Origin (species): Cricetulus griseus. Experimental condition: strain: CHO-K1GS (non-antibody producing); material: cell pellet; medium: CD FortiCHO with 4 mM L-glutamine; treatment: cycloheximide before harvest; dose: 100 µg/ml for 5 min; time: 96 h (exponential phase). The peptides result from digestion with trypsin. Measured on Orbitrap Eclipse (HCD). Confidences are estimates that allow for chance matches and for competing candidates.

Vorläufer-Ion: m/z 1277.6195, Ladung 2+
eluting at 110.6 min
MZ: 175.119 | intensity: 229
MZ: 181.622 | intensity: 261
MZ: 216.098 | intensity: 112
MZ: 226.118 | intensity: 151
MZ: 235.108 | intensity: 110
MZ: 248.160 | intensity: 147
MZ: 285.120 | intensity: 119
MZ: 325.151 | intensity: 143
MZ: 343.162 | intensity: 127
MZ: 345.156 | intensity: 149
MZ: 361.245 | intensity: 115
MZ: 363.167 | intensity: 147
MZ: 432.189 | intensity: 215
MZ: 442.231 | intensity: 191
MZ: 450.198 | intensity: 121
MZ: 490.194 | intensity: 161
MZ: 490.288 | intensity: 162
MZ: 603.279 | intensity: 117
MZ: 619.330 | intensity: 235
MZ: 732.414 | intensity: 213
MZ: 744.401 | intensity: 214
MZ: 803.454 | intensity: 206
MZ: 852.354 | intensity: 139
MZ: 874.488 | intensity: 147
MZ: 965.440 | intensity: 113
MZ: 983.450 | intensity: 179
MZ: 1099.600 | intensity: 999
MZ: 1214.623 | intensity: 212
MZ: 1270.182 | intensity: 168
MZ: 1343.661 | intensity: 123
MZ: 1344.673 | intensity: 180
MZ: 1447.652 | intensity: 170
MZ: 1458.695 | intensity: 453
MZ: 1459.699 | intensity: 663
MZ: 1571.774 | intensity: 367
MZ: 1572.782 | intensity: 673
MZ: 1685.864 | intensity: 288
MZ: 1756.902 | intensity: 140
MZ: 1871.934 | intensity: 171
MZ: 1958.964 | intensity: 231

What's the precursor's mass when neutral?
2553.224 Da, where the mass equals 2 times (m/z − 1.00728).

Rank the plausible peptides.
FSQSFSDALIDEDPQAALEELTK - high

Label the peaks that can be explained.
- 216.098: internal SQ
- 226.118: internal PQ
- 235.108: b(2)
- 248.160: y(2)
- 345.156: b(3)-H2O
- 361.245: y(3)
- 363.167: b(3)
- 432.189: b(4)-H2O
- 450.198: b(4)
- 490.288: y(4)
- 619.330: y(5)
- 732.414: y(6)
- 803.454: y(7)
- 852.354: b(8)-H2O
- 874.488: y(8)
- 965.440: b(9)-H2O
- 983.450: b(9)
- 1099.600: y(10)
- 1214.623: y(11)
- 1343.661: y(12)
- 1344.673: y(12) iso1
- 1458.695: y(13)
- 1459.699: y(13) iso1
- 1571.774: y(14)
- 1572.782: y(14) iso1